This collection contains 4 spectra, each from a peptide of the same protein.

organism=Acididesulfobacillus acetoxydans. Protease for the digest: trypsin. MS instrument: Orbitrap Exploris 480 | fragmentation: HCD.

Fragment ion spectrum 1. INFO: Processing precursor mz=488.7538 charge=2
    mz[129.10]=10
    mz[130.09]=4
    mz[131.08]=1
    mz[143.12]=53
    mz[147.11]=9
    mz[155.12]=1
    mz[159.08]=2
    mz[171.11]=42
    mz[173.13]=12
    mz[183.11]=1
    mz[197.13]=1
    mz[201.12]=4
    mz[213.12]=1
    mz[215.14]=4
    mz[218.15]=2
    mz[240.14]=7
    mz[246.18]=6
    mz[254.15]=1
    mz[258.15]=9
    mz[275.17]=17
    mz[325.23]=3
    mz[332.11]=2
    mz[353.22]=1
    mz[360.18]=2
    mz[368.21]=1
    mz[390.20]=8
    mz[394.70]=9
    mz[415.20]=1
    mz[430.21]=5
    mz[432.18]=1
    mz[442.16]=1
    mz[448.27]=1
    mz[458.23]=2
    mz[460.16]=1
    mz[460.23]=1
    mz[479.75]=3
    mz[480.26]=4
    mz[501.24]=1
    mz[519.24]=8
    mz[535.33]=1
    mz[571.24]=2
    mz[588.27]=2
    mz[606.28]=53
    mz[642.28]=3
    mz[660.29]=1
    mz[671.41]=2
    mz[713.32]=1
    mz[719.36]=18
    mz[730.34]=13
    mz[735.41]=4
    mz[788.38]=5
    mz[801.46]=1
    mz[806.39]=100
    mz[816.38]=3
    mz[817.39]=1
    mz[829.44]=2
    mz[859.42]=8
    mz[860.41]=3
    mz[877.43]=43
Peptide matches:
- VASLSEDGAK (0.99)
Fragment ions: 129.10 y(1)-18, 130.09 y(1)-17, 131.08 internal AS-28, 143.12 a(2), 147.11 y(1), 159.08 internal AS, 171.11 b(2), 201.12 y(2)-17, 218.15 y(2), 240.14 b(3)-18, 258.15 b(3), 275.17 y(3), 332.11 internal SED, 353.22 b(4)-18, 360.18 y(7)^2, 390.20 y(4), 394.70 y(8)-18^2, 430.21 y(9)-18^2, 479.75 precursor-18^2, 501.24 y(5)-18, 519.24 y(5), 588.27 y(6)-18, 606.28 y(6), 719.36 y(7), 788.38 y(8)-18, 806.39 y(8), 859.42 y(9)-18, 877.43 y(9)

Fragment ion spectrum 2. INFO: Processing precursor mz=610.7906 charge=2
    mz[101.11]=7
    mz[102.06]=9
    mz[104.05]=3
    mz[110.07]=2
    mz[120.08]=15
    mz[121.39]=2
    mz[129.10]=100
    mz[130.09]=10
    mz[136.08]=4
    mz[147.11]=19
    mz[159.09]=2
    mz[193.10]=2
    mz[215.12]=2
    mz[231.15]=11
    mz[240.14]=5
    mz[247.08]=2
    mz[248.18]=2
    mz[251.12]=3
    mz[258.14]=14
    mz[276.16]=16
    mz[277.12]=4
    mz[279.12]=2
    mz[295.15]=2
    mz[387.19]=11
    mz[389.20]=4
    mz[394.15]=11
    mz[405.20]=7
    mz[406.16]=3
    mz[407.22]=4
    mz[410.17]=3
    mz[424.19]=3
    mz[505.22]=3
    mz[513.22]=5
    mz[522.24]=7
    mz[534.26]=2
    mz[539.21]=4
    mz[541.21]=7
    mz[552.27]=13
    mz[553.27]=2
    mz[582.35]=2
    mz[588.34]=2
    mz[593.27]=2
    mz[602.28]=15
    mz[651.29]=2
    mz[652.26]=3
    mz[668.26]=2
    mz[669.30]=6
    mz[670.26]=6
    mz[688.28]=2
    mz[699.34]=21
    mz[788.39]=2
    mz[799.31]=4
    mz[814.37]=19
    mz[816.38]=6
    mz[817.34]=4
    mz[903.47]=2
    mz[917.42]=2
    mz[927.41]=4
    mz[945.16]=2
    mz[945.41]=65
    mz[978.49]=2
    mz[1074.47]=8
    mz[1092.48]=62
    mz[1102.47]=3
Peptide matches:
- KFMDFFEEK (0.99)
Fragment ions: 101.11 a(1), 102.06 E immonium, 104.05 M immonium, 120.08 F immonium, 129.10 y(1)-18, 130.09 y(1)-17, 147.11 y(1), 247.08 internal MD, 248.18 a(2), 251.12 internal FM-28, 258.14 y(2)-18, 276.16 y(2), 277.12 internal FE, 279.12 internal FM, 295.15 internal FF, 387.19 y(3)-18, 389.20 b(3)-18, 394.15 internal FMD, 405.20 y(3), 406.16 internal FEE, 407.22 b(3), 410.17 internal DFF, 424.19 internal FFE, 505.22 b(4)-17, 522.24 b(4), 534.26 y(4)-18, 539.21 internal DFFE, 541.21 internal FMDF, 552.27 y(4), 602.28 precursor-17^2, 651.29 b(5)-18, 669.30 b(5), 699.34 y(5), 788.39 a(6), 814.37 y(6), 816.38 b(6), 927.41 b(7)-18, 945.41 b(7), 1074.47 b(8), 1092.48 y(8)

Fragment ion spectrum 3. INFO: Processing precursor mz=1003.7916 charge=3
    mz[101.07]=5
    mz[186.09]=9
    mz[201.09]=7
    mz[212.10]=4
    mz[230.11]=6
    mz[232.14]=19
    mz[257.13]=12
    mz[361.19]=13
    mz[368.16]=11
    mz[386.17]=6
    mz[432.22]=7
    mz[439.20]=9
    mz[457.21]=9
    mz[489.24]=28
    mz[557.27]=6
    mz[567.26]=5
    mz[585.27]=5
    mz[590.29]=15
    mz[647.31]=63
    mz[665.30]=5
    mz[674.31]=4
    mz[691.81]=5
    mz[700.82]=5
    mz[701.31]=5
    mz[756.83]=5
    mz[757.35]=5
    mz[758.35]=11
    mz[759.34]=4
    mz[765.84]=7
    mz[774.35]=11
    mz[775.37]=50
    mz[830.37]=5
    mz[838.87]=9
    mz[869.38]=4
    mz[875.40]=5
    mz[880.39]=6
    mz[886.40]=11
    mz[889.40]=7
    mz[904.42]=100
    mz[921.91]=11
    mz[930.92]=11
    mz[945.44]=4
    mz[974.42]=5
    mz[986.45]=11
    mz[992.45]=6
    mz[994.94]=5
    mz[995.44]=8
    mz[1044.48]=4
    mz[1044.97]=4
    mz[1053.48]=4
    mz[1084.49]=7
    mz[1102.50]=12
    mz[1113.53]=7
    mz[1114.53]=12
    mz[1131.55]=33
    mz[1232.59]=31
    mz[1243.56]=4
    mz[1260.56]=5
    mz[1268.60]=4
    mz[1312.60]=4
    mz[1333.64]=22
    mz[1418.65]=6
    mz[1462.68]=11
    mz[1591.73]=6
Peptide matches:
- EAGQAQM[Oxidation]NKGAGTSAEETTQVEQGTGAEGR (0.99)
Fragment ions: 101.07 Q immonium, 186.09 internal GQ, 201.09 b(2), 230.11 a(3), 232.14 y(2), 257.13 internal AGQ, 361.19 y(3), 368.16 b(4)-18, 386.17 b(4), 432.22 y(4), 439.20 b(5)-18, 457.21 b(5), 489.24 y(5), 557.27 y(11)-18^2, 567.26 b(6)-18, 585.27 b(6), 590.29 y(6), 647.31 y(7), 665.30 b(14)-18^2, 674.31 b(14)^2, 700.82 b(15)-18^2, 701.31 b(15)-17^2, 758.35 y(8)-17, 765.84 b(16)-17^2, 774.35 b(16)^2, 775.37 y(8), 838.87 b(17)^2, 875.40 y(17)^2, 880.39 b(18)-18^2, 886.40 y(9)-18, 904.42 y(9), 930.92 b(19)-18^2, 945.44 y(19)-18^2, 986.45 y(10)-17, 994.94 b(20)-18^2, 995.44 b(20)-17^2, 1044.48 b(21)-18^2, 1044.97 b(21)-17^2, 1053.48 b(21)^2, 1084.49 b(11)-18, 1102.50 b(11), 1113.53 y(11)-18, 1114.53 y(11)-17, 1131.55 y(11), 1232.59 y(12), 1260.56 b(13), 1312.60 y(26)^2, 1333.64 y(13), 1418.65 b(15), 1462.68 y(14), 1591.73 y(15)

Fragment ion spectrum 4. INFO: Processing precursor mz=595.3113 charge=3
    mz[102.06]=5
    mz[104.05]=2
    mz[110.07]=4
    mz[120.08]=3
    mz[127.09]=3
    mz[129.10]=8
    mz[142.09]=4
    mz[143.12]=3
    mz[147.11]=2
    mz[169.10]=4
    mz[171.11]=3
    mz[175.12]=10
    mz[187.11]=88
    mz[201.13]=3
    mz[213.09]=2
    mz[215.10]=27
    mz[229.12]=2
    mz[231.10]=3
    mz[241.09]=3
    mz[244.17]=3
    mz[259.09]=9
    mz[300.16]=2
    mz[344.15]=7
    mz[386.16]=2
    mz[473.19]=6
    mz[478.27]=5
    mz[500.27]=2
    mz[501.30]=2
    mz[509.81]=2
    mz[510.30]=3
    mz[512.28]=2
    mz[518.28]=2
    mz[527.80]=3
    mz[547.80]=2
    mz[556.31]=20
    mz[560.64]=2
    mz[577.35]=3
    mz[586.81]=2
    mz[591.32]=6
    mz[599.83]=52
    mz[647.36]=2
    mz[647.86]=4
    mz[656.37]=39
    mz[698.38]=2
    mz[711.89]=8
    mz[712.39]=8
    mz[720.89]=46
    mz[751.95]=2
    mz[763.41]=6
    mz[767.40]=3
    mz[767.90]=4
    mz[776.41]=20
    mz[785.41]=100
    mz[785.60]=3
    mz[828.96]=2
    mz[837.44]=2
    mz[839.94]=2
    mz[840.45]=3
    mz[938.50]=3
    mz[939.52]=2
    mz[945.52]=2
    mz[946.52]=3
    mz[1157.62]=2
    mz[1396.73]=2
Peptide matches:
- DVEELSGVTSHLWRR (0.99)
Fragment ions: 102.06 E immonium, 110.07 H immonium, 175.12 y(1), 187.11 a(2), 201.13 internal LS, 215.10 b(2), 229.12 internal VE, 231.10 internal EE-28, 241.09 internal EE-18, 259.09 internal EE, 344.15 b(3), 473.19 b(4), 478.27 y(7)^2, 500.27 y(3)-17, 527.80 y(8)^2, 547.80 y(9)-17^2, 556.31 y(9)^2, 591.32 y(10)-17^2, 599.83 y(10)^2, 647.36 y(11)-18^2, 647.86 y(11)-17^2, 656.37 y(11)^2, 711.89 y(12)-18^2, 712.39 y(12)-18^2 iso1, 720.89 y(12)^2, 776.41 y(13)-18^2, 785.41 y(13)^2, 837.44 y(6)-17, 938.50 y(7)-17

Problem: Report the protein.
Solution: Uncharacterized protein (DEACI_1926, A0A8S0WFQ9).

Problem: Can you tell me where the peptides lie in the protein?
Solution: KFMDFFEEK (10-18), EAGQAQMNKGAGTSAEETTQVEQGTGAEGR (127-156), VASLSEDGAK (157-166), DVEELSGVTSHLWRR (184-198).

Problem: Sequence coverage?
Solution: 64 of 223 residues covered (29%).